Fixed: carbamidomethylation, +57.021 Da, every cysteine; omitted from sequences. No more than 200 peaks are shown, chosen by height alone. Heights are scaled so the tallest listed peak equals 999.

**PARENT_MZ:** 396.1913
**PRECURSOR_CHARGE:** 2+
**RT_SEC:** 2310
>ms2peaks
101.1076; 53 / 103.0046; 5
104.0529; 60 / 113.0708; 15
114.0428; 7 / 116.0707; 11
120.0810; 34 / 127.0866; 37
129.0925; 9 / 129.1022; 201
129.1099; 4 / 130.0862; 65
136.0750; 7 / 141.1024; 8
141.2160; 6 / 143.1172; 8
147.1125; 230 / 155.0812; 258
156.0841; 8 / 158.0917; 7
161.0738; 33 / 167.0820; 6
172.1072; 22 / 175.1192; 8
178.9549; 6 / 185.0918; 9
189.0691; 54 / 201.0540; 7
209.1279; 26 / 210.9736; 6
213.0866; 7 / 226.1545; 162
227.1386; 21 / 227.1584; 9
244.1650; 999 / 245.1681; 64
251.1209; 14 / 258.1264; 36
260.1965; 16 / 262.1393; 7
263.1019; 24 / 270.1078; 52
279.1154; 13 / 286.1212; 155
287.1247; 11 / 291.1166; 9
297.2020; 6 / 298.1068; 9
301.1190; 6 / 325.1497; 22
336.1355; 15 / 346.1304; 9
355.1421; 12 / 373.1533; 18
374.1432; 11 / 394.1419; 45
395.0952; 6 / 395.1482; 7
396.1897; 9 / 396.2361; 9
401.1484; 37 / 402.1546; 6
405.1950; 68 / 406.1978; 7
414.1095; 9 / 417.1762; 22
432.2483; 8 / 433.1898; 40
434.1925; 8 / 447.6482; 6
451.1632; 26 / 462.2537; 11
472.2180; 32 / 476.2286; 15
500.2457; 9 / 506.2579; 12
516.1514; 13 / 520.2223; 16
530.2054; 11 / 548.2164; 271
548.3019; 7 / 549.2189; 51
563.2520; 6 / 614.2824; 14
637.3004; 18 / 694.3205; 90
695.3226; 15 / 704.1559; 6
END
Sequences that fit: {"PGMFDPK": 0.99}
Mods: none | Monoisotopic mass: 790.3684 Da | Mass error: -0.4 ppm | Share of listed intensity explained: 85% | Bond coverage: 6 of 6
Annotation:
- 147.1125: y1
- 244.1650: y2
- 506.2579: y4
- 637.3004: y5
- 694.3205: y6
- 155.0812: b2
- 286.1212: b3
- 433.1898: b4
- 548.2164: b5
- 129.1022: y1-H2O
- 130.0862: y1-NH3
- 226.1545: y2-H2O
- 227.1386: y2-NH3
- 530.2054: b5-H2O
- 127.0866: a2
- 258.1264: a3
- 405.1950: a4
- 520.2223: a5
- 396.1897: precursor(2+)
- 161.0738: internal-GM-CO
- 185.0918: internal-DP-CO
- 189.0691: internal-GM
- 213.0866: internal-DP
- 251.1209: internal-MF-CO
- 263.1019: internal-FD
- 279.1154: internal-MF
- 336.1355: internal-GMF
- 394.1419: internal-MFD
- 451.1632: internal-GMFD
- 101.1076: imm. K
- 104.0529: imm. M
- 120.0810: imm. F
- 156.0841: b2 13C
- 227.1584: y2-H2O 13C
- 245.1681: y2 13C
- 287.1247: b3 13C
- 395.1482: internal-MFD 13C
- 406.1978: a4 13C
- 434.1925: b4 13C
- 549.2189: b5 13C
- 695.3226: y6 13C

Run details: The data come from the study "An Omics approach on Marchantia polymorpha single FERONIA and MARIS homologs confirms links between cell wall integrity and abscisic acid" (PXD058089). The biological source of the sample is Marchantia polymorpha. Sample conditions: run type: fraction series; material: thallus with rhizoids; pooled conditions: Tak-1, Tak-2, Mpfer-1, Mpmri-1; extract: strong cation exchange fractionation; fraction: SCX fraction 7. Peptides were produced with trypsin as the protease. Instrument = Q Exactive Plus; fragmentation = HCD.